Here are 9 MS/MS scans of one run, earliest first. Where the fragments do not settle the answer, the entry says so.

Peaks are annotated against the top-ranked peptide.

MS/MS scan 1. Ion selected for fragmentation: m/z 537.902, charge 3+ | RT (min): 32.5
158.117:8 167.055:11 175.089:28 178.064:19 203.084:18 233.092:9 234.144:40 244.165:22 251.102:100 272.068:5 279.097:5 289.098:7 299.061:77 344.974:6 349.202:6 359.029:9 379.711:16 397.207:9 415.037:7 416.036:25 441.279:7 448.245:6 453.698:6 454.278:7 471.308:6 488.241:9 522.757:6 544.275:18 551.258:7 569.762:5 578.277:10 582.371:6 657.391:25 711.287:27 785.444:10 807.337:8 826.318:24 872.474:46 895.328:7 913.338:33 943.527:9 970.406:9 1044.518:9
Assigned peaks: 234.144 -> y2+ +SK, 397.207 -> y3+ +Y, 544.275 -> y4+ +F, 522.757 -> y9++, 279.097 -> b2+ +DY, 578.277 -> y10-NH3++, 251.102 -> a2+
Peptide call: DYC[Carbamidomethyl]QGNSNKFYSK at M+1 (confidence 90%)

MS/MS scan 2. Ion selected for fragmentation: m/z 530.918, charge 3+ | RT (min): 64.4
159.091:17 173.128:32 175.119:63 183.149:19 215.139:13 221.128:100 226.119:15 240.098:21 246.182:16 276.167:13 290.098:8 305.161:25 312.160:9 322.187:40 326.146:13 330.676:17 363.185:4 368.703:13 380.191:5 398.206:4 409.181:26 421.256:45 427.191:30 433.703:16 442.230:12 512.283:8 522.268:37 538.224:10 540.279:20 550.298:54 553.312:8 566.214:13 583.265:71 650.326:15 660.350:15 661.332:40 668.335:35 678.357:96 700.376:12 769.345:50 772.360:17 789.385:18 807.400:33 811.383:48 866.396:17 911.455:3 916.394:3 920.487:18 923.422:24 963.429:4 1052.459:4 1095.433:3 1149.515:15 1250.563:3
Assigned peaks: 175.119 -> y1+ +R, 276.167 -> y2+ +T, 583.265 -> y4+ +C[Carbamidomethyl]F, 769.345 -> y5+ +W, 866.396 -> y6+ +P, 433.703 -> y6++, 923.422 -> y7+ +G, 1052.459 -> y8+ +E, 1149.515 -> y9+ +P, 1250.563 -> y10+ +T, 442.230 -> b4+, 159.091 -> immonium W
Peptide call: PDKTPEGPWC[Carbamidomethyl]FTR (confidence 99%)

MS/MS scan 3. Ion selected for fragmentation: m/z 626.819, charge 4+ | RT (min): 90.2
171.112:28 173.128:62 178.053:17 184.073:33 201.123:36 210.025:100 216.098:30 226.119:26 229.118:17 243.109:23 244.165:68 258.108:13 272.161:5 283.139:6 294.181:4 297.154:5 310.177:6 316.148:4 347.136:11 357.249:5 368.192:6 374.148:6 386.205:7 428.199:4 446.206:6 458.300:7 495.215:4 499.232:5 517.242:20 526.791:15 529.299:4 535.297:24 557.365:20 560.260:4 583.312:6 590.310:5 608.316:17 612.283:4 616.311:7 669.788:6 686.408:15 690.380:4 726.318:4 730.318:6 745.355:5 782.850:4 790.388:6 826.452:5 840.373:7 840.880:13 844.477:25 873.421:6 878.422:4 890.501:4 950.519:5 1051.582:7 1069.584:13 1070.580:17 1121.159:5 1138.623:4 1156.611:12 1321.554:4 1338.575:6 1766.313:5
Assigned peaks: 244.165 -> y2+ +PK, 357.249 -> y3+ +L, 458.300 -> y4+ +T, 557.365 -> y5+ +V, 686.408 -> y6+ +E, 844.477 -> y8+ +GT, 1069.584 -> y10+ +PQ, 535.297 -> y10++, 1156.611 -> y11+ +S, 171.112 -> b2+ +AV, 386.205 -> b4+ +SQ, 517.242 -> b5+ +M, 616.311 -> b6+ +V, 745.355 -> b7+ +E, 873.421 -> b8+ +Q, 1051.582 -> y10-H2O+, 368.192 -> b4-H2O+, 499.232 -> b5-H2O+, 283.139 -> internal PQG, 347.136 -> internal SQM, 374.148 -> internal QMN, 446.206 -> internal VSQM, 1070.580 -> y10+ M+1
Peptide call: AVSQMVEQMNQVSPQGTEVTLPK at M+3 (confidence 95%)

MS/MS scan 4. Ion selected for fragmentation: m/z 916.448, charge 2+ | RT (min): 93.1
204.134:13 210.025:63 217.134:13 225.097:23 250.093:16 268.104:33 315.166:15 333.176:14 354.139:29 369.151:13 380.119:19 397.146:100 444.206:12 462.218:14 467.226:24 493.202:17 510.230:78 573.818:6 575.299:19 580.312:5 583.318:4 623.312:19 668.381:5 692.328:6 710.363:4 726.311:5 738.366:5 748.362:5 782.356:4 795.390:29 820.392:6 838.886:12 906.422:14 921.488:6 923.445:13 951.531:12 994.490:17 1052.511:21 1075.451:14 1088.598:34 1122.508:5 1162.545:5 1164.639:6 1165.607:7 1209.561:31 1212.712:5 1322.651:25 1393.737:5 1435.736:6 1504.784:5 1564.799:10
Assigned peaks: 204.134 -> y2+ +GK, 333.176 -> y3+ +E, 462.218 -> y4+ +E, 575.299 -> y5+ +L, 738.366 -> y6+ +Y, 795.390 -> y7+ +G, 923.445 -> y8+ +Q, 994.490 -> y9+ +A, 1209.561 -> y11+ +SQ, 1322.651 -> y12+ +I, 1435.736 -> y13+ +L, 1564.799 -> y14+ +E, 268.104 -> b2+ +[Carbamyl]-SH, 397.146 -> b3+ +E, 510.230 -> b4+ +L, 623.312 -> b5+ +I, 315.166 -> y3-H2O+, 444.206 -> y4-H2O+, 906.422 -> y8-NH3+, 250.093 -> b2-H2O+, 692.328 -> b6-H2O+, 820.392 -> b7-H2O+, 369.151 -> a3+
Peptide call: [Carbamyl]-SHELISQAQGYLEEGK (confidence 90%)

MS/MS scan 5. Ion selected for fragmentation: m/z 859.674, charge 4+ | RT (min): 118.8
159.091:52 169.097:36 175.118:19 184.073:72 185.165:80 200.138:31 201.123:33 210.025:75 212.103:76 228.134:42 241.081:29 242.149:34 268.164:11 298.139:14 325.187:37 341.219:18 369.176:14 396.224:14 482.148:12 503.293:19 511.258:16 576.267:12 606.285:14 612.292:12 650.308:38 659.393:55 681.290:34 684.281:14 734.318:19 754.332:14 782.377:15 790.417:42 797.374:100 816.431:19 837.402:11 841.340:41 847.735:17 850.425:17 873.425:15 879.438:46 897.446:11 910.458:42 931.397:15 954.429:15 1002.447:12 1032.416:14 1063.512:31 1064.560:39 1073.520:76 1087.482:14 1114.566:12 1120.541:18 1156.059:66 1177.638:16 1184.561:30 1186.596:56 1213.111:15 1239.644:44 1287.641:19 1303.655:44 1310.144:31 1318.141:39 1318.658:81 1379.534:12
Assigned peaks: 175.118 -> y1+ +R, 650.308 -> y5+, 797.374 -> y6+ +F, 910.458 -> y7+ +I, 1073.520 -> y8+ +Y, 1186.596 -> y9+ +L, 1287.641 -> y10+ +T, 1120.541 -> y18++, 1156.059 -> y19++ +A, 1318.141 -> y22++ +PNI, 341.219 -> b3+ +VLQ, 576.267 -> y4-NH3+, 782.377 -> b8-H2O+, 185.165 -> a2+, 325.187 -> internal PNI, 396.224 -> internal APNI, 159.091 -> immonium W
Peptide call: VLQEGDSAPNIADLSKEENHTLYIFGWMTR at M+1 (confidence 90%)

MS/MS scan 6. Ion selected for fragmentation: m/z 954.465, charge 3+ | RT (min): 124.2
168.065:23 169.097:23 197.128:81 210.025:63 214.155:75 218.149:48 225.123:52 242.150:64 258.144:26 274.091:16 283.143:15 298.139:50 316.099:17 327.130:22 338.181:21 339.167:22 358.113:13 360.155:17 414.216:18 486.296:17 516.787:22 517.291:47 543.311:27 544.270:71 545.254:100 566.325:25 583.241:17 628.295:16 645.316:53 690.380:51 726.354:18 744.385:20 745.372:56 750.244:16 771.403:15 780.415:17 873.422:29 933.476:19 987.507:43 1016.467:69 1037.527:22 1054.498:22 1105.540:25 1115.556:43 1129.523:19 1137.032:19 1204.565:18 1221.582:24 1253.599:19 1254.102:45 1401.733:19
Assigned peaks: 486.296 -> y4+, 543.311 -> y5+ +G, 690.380 -> y6+ +F, 780.415 -> y13++, 1204.565 -> y21++, 242.150 -> b2+ +QL, 258.144 -> y2-H2O+, 771.403 -> y13-H2O++, 225.123 -> b2-NH3+, 338.181 -> b3-H2O+, 339.167 -> b3-NH3+, 214.155 -> a2+, 298.139 -> internal PAE
Peptide call: QLNPAETGEM[Oxidation]VDGDRLEWLFGPLEK at M+1 (confidence 85%)

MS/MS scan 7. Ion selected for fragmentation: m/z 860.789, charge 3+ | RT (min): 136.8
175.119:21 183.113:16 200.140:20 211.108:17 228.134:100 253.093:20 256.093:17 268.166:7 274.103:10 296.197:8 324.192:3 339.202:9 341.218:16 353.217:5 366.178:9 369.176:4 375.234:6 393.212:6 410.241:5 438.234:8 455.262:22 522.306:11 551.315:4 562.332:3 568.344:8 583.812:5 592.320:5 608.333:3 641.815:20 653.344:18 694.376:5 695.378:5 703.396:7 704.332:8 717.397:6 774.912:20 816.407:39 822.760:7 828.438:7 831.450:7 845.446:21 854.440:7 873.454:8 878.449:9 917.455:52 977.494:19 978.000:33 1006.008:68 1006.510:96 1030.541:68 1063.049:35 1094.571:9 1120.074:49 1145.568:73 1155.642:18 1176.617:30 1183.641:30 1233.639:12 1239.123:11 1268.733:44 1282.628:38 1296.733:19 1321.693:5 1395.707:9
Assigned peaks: 175.119 -> y1+ +R, 831.450 -> y7+, 1030.541 -> y9+ +QA, 1120.074 -> y20++, 1176.617 -> y21++ +L, 1233.639 -> y22++ +N, 822.760 -> y22+++, 228.134 -> b2+ +LN, 341.218 -> b3+ +L, 211.108 -> b2-NH3+, 324.192 -> b3-NH3+, 200.140 -> a2+
Peptide call: LNLEPLARTVQENAQAWVNSLGR at M+1 (confidence 70%)

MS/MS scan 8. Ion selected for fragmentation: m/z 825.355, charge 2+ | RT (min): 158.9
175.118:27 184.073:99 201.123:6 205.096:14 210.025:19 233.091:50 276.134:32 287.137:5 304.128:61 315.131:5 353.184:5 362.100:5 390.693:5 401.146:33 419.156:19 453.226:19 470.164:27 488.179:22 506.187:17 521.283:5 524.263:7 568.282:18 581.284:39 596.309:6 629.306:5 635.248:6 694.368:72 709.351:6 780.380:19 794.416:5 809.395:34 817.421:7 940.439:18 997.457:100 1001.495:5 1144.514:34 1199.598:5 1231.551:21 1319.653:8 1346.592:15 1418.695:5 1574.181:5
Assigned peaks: 175.118 -> y1+ +R, 453.226 -> y3+ +FM, 524.263 -> y4+ +A, 581.284 -> y5+ +G, 694.368 -> y6+ +L, 809.395 -> y7+ +D, 940.439 -> y8+ +M, 997.457 -> y9+ +G, 1144.514 -> y10+ +F, 1231.551 -> y11+ +S, 1346.592 -> y12+ +D, 233.091 -> b2+ +[Formyl]-FG, 304.128 -> b3+ +A, 419.156 -> b4+ +D, 506.187 -> b5+ +S, 401.146 -> b4-H2O+, 488.179 -> b5-H2O+, 635.248 -> b6-H2O+, 205.096 -> a2+, 276.134 -> a3+
Peptide call: [Formyl]-FGADSFGMDLGAFMR (confidence 85%)

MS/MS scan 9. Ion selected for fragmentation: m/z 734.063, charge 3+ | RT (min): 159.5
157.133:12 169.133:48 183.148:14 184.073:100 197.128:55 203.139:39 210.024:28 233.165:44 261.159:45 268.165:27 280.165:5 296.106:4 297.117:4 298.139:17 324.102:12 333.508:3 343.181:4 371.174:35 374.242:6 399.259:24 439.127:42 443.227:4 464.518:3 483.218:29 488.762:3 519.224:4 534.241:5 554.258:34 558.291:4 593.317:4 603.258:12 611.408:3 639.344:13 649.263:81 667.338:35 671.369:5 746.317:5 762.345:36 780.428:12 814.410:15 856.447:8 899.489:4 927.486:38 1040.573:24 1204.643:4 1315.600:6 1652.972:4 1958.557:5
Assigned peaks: 203.139 -> y2+ +AL, 399.259 -> y4+ +PV, 261.159 -> b2+ +FL, 374.242 -> b3+ +L, 671.369 -> b6+ +PAE, 856.447 -> b8+ +GQ, 927.486 -> b9+ +A, 1040.573 -> b10+ +L, 233.165 -> a2+, 899.489 -> a9+, 268.165 -> internal PVA, 298.139 -> internal PAE, 371.174 -> internal PLC[Carbamidomethyl], 439.127 -> internal C[Carbamidomethyl]YD, 483.218 -> internal PAEGQ, 554.258 -> internal PAEGQA, 649.263 -> internal PLC[Carbamidomethyl]YD, 762.345 -> internal PLC[Carbamidomethyl]YDI
Peptide call: FLLPAEGQALPLC[Carbamidomethyl]YDIPVAL (confidence 90%)

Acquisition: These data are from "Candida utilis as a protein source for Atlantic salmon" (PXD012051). The material is from Salmo salar. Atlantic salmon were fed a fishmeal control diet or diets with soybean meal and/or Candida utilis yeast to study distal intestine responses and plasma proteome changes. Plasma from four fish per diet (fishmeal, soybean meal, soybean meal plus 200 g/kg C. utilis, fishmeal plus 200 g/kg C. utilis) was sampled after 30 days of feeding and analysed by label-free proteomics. Plasma diluted to 40 µg protein, in-solution trypsin digestion, ZipTip C18 cleanup; nanoLC on 50 cm Acclaim PepMap C18 coupled to Q Exactive, DDA top-10 HCD, label-free MS1 quantification with MaxQuant. The digest was prepared with trypsin. MS used: Q Exactive.